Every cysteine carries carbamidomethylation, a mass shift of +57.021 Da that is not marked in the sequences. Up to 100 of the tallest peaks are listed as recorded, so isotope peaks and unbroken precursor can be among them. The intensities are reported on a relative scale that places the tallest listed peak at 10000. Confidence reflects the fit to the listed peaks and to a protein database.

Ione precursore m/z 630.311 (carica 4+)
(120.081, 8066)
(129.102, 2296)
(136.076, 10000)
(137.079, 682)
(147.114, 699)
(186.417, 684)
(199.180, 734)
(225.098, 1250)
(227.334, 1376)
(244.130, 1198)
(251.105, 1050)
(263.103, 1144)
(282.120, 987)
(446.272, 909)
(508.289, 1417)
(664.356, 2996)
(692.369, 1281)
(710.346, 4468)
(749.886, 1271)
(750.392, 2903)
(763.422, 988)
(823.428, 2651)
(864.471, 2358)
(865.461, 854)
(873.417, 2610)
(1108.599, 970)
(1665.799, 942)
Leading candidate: SHGLLSDYFDYIDKTVSSTLEK (99%)
Mods: none; Formula: C113H172N26O39; Theoretical neutral mass: 2517.2275 Da; Matched intensity: 82%; Bond coverage: 11 of 21; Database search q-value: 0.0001; From protein: GLYCOALKALOID METABOLISM 4 (GAME4, A0A3Q7J325); Location: 146-167; Order not fixed by the main ion series: S1-H2, S6-D7, Y11-K14, S17-E21
What each peak is: 147.11 y(1) +K, 664.36 y(6), 763.42 y(7) +V, 864.47 y(8) +T, 692.37 y(12)²⁺, 749.89 y(13)²⁺ +D, 823.43 y(14)²⁺ +F, 225.10 b(2) +SH, 282.12 b(3) +G, 508.29 b(5) +LL, 710.35 b(7) +SD, 873.42 b(8) +Y, 129.10 y(1)-H2O, 244.13 internal-DK, 263.10 internal-FD, 120.08 imm F, 136.08 imm Y, 137.08 imm Y 13C

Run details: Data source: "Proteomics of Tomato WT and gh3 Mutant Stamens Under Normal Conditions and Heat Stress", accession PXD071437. Biological source: Solanum lycopersicum. Stamens ground, lysed in SDT buffer, FASP tryptic digestion, nano-UPLC coupled to Q Exactive Plus orbitrap mass spectrometer. Experimental condition: strain: Micro-Tom; material: stamens from 10 mm floral buds. The peptides result from digestion with trypsin.